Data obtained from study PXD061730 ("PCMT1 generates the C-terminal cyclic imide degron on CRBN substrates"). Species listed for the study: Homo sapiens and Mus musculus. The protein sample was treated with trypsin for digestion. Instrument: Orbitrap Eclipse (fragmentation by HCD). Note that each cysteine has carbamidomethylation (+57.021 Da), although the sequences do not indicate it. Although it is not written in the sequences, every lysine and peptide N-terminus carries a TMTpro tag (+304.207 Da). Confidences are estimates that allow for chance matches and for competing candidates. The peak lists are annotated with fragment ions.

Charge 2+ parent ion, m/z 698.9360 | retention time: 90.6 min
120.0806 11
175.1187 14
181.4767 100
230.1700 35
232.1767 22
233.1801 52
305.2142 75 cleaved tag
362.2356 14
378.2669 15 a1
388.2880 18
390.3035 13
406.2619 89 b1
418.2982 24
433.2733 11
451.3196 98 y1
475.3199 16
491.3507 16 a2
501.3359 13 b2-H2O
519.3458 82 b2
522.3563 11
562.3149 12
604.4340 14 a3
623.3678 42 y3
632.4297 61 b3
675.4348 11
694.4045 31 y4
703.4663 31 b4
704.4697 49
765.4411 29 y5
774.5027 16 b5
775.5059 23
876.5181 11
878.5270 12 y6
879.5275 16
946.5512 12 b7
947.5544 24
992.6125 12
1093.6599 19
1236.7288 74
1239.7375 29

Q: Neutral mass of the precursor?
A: Evaluating 2 × (m/z − 1.00728) gives 1395.857 Da.

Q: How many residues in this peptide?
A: A total of 8 residues.

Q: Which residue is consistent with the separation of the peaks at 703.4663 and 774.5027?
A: It works out to 71.0364, which fits alanine (A) (residue mass 71.0371).

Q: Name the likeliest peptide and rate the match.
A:
1. TLLAAGDK | firm